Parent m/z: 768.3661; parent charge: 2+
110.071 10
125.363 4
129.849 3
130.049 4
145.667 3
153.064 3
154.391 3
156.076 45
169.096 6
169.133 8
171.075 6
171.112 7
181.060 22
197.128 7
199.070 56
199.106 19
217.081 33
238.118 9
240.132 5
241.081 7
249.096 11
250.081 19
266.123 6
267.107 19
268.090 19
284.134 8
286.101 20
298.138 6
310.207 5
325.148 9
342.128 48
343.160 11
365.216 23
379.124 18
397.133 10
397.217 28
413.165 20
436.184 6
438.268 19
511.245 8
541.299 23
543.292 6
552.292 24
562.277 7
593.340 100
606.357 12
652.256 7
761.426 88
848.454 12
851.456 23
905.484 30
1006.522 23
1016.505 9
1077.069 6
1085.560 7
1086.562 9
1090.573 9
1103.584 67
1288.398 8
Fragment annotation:
156.076	y1
284.134	y2
397.217	y3
593.340	y5
761.426	y7
848.454	y8
905.484	y9
1006.522	y10
1103.584	y11
552.292	y11++
217.081	b2
266.123	y2-H2O
267.107	y2-NH3
1085.560	y11-H2O
1086.562	y11-NH3
543.292	y11-H2O++
199.070	b2-H2O
286.101	b3-H2O
169.096	int(PA)
169.133	int(PV-CO)
171.112	int(PT-CO)
197.128	int(PV)
199.106	int(PT)
343.160	int(PTGS)
365.216	int(PAPV)
438.268	int(PVIQ)
511.245	int(PTGSPA)
606.357	int(PAPVIQ)
110.071	imm. H
Best hit: ESSEPTGSPAPVIQH, probability 99%
Formula: C65H102N18O25
Monoisotopic mass: 1534.7264 Da
Protein: Cyclic AMP-dependent transcription factor ATF-7 (ATF7, P17544)
Species: Homo sapiens
Order not fixed by the main ion series: E1-S2, S3-E4, P9-A10, P11-V12

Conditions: Material from Homo sapiens was analysed. Fragmentation was carried out by HCD.